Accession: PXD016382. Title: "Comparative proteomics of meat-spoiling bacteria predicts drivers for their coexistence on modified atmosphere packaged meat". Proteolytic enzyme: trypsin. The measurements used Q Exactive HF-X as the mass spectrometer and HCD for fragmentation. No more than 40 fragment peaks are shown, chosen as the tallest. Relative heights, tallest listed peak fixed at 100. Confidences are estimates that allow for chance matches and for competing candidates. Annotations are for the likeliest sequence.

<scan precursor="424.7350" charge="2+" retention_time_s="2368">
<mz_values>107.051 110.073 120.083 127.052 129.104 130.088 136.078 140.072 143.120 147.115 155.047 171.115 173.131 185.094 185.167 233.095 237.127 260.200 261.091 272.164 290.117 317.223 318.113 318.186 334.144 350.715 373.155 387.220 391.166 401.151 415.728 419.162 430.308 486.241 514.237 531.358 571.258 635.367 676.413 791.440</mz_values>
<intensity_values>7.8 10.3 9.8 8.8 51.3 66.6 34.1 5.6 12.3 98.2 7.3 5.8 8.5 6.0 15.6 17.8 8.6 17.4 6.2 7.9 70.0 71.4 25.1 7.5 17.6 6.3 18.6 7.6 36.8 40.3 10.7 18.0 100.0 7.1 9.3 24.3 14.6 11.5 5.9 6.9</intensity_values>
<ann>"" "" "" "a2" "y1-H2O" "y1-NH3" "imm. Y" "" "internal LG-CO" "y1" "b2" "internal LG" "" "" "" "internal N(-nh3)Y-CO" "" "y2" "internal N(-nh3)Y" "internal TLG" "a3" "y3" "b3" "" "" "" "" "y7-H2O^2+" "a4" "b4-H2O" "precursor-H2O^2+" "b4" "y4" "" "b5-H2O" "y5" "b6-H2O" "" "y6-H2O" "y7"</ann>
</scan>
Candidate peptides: {"GN(-nh3)YTLGIK": "75%"}
Observed mass: 847.455 Da